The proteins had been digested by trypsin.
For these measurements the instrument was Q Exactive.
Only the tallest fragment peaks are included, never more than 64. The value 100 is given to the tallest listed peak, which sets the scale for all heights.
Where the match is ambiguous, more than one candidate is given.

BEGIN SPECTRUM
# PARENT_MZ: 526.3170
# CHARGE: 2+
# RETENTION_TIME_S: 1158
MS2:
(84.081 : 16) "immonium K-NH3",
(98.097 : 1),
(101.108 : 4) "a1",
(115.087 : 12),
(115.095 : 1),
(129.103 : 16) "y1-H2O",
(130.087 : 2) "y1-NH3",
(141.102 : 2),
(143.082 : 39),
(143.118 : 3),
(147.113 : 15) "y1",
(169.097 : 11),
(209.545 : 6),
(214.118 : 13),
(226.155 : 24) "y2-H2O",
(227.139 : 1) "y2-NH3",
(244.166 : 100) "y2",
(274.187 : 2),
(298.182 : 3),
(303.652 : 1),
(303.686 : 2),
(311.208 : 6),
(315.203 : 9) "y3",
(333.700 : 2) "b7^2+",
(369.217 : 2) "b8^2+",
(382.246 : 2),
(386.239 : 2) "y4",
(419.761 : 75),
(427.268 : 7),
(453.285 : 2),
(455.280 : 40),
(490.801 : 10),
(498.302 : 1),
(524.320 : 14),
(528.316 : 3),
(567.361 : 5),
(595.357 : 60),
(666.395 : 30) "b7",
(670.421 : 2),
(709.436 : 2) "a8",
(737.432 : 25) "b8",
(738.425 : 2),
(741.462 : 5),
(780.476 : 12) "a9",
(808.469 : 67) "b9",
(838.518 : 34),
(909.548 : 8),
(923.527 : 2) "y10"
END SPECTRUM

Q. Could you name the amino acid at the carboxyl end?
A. Lysine, written K.

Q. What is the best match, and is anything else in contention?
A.
1. KLAAQPGAAPK (confidence 0.98)